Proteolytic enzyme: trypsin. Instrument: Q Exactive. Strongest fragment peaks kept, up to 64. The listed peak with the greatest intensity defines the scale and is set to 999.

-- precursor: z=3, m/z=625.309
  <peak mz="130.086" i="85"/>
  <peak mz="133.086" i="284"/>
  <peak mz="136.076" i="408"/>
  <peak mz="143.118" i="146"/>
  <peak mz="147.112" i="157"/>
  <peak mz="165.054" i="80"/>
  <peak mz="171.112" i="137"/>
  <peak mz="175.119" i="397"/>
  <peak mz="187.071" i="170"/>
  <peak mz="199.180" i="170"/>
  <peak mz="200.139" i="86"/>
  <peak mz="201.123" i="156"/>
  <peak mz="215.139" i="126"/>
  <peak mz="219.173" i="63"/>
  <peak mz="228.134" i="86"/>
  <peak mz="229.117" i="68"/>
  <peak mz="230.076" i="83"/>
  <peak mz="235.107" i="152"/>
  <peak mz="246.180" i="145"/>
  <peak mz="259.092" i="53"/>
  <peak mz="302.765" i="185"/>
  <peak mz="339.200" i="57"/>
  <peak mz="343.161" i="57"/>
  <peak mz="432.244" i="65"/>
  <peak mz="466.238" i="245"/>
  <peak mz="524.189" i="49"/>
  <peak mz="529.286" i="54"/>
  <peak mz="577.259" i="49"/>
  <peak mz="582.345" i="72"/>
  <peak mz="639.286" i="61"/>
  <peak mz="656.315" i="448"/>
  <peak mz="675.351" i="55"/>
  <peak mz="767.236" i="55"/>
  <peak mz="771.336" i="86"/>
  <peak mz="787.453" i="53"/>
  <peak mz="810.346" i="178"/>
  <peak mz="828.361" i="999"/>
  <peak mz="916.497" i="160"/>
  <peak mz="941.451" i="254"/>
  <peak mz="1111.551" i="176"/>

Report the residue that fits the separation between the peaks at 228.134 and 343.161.
The match is aspartate (D): gap 115.027, residue mass 115.027.

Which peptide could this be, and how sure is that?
{"LNDAYSVGLLGDW(+3.99)GSFR": "90%"}

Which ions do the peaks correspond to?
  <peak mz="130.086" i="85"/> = unknown
  <peak mz="133.086" i="284"/> = unknown
  <peak mz="136.076" i="408"/> = imm Y
  <peak mz="143.118" i="146"/> = internal GL-CO
  <peak mz="147.112" i="157"/> = unknown
  <peak mz="165.054" i="80"/> = unknown
  <peak mz="171.112" i="137"/> = internal GL
  <peak mz="175.119" i="397"/> = y1
  <peak mz="187.071" i="170"/> = internal DA
  <peak mz="199.180" i="170"/> = unknown
  <peak mz="200.139" i="86"/> = a2
  <peak mz="201.123" i="156"/> = unknown
  <peak mz="215.139" i="126"/> = unknown
  <peak mz="219.173" i="63"/> = unknown
  <peak mz="228.134" i="86"/> = b2
  <peak mz="229.117" i="68"/> = unknown
  <peak mz="230.076" i="83"/> = internal ND
  <peak mz="235.107" i="152"/> = internal AY
  <peak mz="246.180" i="145"/> = unknown
  <peak mz="259.092" i="53"/> = unknown
  <peak mz="302.765" i="185"/> = unknown
  <peak mz="339.200" i="57"/> = unknown
  <peak mz="343.161" i="57"/> = b3
  <peak mz="432.244" i="65"/> = unknown
  <peak mz="466.238" i="245"/> = y4
  <peak mz="524.189" i="49"/> = unknown
  <peak mz="529.286" i="54"/> = unknown
  <peak mz="577.259" i="49"/> = b5
  <peak mz="582.345" i="72"/> = unknown
  <peak mz="639.286" i="61"/> = y5-NH3
  <peak mz="656.315" i="448"/> = y5
  <peak mz="675.351" i="55"/> = unknown
  <peak mz="767.236" i="55"/> = unknown
  <peak mz="771.336" i="86"/> = y6
  <peak mz="787.453" i="53"/> = unknown
  <peak mz="810.346" i="178"/> = y7-H2O
  <peak mz="828.361" i="999"/> = y7
  <peak mz="916.497" i="160"/> = unknown
  <peak mz="941.451" i="254"/> = y8
  <peak mz="1111.551" i="176"/> = y10